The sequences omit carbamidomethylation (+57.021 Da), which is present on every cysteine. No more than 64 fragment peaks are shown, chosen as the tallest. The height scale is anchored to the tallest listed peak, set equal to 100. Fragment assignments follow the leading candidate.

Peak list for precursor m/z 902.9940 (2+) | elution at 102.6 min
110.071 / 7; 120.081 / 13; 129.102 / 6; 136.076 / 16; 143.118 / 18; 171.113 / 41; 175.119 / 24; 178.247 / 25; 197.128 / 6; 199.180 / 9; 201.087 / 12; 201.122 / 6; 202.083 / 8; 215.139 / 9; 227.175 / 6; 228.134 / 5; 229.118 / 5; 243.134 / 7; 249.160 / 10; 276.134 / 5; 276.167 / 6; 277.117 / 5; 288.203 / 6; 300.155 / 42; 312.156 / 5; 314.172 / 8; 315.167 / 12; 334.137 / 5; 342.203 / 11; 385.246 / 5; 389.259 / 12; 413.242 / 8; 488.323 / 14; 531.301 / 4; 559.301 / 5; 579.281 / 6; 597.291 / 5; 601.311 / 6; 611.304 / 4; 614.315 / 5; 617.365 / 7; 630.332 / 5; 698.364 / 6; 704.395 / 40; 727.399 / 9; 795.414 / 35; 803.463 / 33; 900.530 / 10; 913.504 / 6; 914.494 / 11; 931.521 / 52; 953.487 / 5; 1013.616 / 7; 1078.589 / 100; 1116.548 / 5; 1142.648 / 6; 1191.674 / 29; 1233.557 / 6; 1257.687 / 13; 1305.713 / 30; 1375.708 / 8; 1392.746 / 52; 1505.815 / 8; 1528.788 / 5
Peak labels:
175.119 y1
288.203 y2
488.323 y4
617.365 y5
704.395 y6
803.463 y7
931.521 y8
1078.589 y9
1191.674 y10
1305.713 y11
1392.746 y12
171.113 b2
300.155 b3
413.242 b4
614.315 b6
727.399 b7
913.504 y8-H2O
914.494 y8-NH3
597.291 b6-NH3
143.118 a2
385.246 a4
197.128 int. TI-H2O
201.087 int. AE
201.122 int. LS
202.083 int. SN
215.139 int. TI
228.134 int. NL
229.118 int. EV
243.134 int. EL
276.134 int. FQ
314.172 int. AEL
315.167 int. LSN
120.081 imm. F
Candidates, best first: {"VAELSNLFQVSEVTIR": 0.99}
Chemical formula: C80H133N21O26 | Theoretical neutral mass: 1803.9731 Da | Intensity explained: 70% | Bonds covered: 13 of 15 | Observed mass: 1803.973 Da | Residues the ladder does not order: V1-A2, V13-T14

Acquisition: The sample was sourced from Moorella thermoacetica ATCC 39073. Sample conditions: strain: ATCC 39073. The peptides come from proteins digested with trypsin. For these measurements the instrument was Orbitrap Fusion Lumos and fragmentation was done by HCD.